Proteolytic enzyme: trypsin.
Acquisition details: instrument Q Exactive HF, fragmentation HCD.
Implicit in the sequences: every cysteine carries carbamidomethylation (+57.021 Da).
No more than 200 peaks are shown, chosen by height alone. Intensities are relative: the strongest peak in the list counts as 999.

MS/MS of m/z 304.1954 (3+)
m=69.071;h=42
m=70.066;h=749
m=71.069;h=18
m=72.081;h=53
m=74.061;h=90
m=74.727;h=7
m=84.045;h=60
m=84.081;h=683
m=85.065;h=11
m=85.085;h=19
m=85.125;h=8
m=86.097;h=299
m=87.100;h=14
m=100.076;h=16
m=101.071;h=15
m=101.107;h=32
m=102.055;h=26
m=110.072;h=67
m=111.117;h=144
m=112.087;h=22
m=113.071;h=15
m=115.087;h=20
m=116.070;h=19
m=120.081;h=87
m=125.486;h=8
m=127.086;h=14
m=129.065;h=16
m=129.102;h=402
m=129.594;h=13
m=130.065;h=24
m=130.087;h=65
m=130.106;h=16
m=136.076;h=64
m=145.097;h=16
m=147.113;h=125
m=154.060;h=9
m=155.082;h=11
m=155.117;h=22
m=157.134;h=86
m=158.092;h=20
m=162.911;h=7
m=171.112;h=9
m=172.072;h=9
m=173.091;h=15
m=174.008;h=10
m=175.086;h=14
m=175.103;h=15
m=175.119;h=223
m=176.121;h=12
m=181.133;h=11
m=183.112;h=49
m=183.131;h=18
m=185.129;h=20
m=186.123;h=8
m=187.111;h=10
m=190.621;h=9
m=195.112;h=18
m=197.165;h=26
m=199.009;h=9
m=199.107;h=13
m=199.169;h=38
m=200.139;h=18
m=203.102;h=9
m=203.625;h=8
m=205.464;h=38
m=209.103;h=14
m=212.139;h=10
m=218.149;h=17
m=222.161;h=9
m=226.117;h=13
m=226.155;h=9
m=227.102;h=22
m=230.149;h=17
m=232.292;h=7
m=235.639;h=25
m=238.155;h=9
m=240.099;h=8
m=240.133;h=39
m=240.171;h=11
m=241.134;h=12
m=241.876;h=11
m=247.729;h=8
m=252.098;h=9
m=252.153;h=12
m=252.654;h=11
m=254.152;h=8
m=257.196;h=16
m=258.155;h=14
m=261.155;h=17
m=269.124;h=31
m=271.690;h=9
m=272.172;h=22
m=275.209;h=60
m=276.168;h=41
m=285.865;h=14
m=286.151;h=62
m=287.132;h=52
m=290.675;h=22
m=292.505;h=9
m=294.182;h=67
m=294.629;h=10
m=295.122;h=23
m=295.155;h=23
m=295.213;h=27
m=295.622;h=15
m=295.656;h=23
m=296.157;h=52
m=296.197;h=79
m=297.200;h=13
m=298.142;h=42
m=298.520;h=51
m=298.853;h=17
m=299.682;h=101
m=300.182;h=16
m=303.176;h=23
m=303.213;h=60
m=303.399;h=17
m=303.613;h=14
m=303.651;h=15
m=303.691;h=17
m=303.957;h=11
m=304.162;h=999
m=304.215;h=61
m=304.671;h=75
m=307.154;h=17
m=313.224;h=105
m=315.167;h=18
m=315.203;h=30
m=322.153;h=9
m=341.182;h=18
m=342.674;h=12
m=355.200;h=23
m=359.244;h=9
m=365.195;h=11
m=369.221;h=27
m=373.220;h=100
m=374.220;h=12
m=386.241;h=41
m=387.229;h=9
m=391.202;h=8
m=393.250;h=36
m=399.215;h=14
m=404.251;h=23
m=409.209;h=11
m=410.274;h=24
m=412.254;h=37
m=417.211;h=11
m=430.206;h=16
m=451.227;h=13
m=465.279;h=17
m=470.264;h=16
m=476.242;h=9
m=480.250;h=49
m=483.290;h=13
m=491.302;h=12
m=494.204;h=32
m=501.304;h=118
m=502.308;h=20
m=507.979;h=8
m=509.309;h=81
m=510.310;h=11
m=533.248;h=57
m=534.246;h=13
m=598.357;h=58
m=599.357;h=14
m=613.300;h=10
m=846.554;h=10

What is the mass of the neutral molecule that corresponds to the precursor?
(m/z − 1.00728) × 3 = 909.564 Da.

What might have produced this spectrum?
#1 KALPPEKK 99%

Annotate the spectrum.
70.066 imm(P), 84.081 imm(K-NH3), 129.102 y1-H2O, 86.097 imm(L/I), 147.113 y1, 501.304 y4, 313.224 b3, 299.682 y5++, 74.061 y1++, 296.197 b3-NH3, 130.087 y1-NH3, 84.045 imm(E-H2O), 275.209 y2, 598.357 y5, 298.520 precursor-NH3+++, 183.112 b2-NH3, 386.241 y3-H2O, 393.250 b4-NH3, 101.107 a1, 295.213 b3-H2O, 102.055 imm(E), 410.274 b4, 404.251 y3, 355.200 internal PEK, 290.675 y5-H2O++, 502.308 y4 isotope, 85.085 imm(K-NH3) isotope, 200.139 b2, 71.069 imm(P) isotope, 298.853 precursor-NH3+++ isotope, 257.196 y2-H2O, 300.182 y5++ isotope, 599.357 y5 isotope, 87.100 imm(L/I) isotope, 129.594 y2-NH3++, 297.200 b3-NH3 isotope, 483.290 y4-H2O, 387.229 y3-NH3

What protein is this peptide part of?
Heterogeneous nuclear ribonucleoprotein U (HNRNPU, Q00839), residues 675 to 682.